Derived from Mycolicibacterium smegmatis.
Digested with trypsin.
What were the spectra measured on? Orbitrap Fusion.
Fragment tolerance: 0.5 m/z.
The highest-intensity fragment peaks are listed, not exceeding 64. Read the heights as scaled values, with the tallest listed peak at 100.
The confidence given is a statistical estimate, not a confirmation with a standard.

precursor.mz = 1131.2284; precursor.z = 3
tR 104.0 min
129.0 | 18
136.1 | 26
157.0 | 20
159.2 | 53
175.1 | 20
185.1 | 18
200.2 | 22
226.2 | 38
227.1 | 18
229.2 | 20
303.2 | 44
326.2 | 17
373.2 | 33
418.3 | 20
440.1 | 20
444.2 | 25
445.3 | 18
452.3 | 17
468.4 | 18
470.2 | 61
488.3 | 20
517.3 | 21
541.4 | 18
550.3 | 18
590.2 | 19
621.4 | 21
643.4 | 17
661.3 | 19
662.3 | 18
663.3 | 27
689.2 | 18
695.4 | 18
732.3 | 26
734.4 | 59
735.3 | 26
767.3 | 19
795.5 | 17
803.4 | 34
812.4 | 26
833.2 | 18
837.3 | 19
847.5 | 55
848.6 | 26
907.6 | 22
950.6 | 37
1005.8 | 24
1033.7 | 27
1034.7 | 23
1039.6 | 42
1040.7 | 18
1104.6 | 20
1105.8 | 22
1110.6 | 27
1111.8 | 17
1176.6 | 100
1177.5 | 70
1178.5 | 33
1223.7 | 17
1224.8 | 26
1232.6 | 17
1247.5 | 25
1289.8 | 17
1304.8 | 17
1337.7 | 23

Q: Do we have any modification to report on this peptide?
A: No.

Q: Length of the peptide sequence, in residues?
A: Number of residues: 33.

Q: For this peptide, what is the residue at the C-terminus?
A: That is arginine (R).

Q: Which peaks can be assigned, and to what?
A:
m/z 175.1: y1
m/z 303.2: y3
m/z 418.3: y4
m/z 590.2: y6
m/z 661.3: y7
m/z 732.3: y8
m/z 803.4: y9
m/z 950.6: y10
m/z 1176.6: y12
m/z 1247.5: y13
m/z 550.3: b5
m/z 663.3: b6
m/z 734.4: b7
m/z 847.5: b8
m/z 1033.7: b9
m/z 517.3: b9++
m/z 1104.6: b10
m/z 1232.6: b11
m/z 643.4: y7-H2O or b12-H2O++
m/z 159.2: imm W
m/z 735.3: b7 iso1
m/z 848.6: b8 iso1
m/z 1177.5: y12 iso1

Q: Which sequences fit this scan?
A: IHEVALALWAQAPGSLDPQFAPEFAAAGDDGAR - 99%

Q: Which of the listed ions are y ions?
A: y1, y3, y4, y6, y7, y8, y9, y10, y12 and y13.

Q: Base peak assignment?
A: m/z 1176.6, ion y12, the last 12 residues (PEFAAAGDDGAR), charge 1+.

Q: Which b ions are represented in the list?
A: b5, b6, b7, b8, b9, b10 and b11.